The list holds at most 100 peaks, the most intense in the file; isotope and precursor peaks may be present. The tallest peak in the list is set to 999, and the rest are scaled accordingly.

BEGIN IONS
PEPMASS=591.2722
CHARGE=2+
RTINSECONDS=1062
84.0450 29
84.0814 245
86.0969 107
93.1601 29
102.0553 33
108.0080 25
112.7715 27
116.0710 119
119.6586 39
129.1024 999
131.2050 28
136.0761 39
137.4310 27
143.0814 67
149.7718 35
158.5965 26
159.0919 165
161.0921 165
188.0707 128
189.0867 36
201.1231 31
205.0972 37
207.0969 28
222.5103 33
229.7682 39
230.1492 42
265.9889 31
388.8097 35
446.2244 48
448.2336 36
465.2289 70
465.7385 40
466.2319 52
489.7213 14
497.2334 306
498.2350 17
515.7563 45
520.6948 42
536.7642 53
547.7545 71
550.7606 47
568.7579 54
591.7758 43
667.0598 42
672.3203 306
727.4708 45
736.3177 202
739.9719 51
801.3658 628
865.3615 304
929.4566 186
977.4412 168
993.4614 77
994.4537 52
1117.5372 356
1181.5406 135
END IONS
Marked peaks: [(205.0972, "y1"), (736.3177, "y5"), (865.3615, "y6"), (993.4614, "y7"), (497.2334, "y7^2+"), (547.7545, "y8^2+"), (189.0867, "b2"), (446.2244, "b4"), (977.4412, "b8"), (672.3203, "y5-CH4SO"), (801.3658, "y6-CH4SO"), (929.4566, "y7-CH4SO"), (465.2289, "y7-CH4SO^2+"), (515.7563, "y8-CH4SO^2+"), (161.0921, "a2"), (1181.5406, "prec"), (84.0450, "Imm-E-H2O"), (84.0814, "Imm-K-NH3"), (102.0553, "Imm-E"), (159.0919, "Imm-W")]
Suggested sequence: STKEM[+15.9949]RNNW (0.99)
Modified residues: oxidation on M5
Calculated monoisotopic mass: 1180.5295 Da
Precursor mass error: +0.3 ppm
Intensity explained: 53%
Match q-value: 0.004
Protein's organism: Homo sapiens
Observed mass: 1180.530 Da

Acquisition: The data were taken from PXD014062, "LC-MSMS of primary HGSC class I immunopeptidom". The biological material was derived from Homo sapiens. No enzymatic digestion preceded the measurement of these peptides. Instrument of acquisition: Q Exactive HF.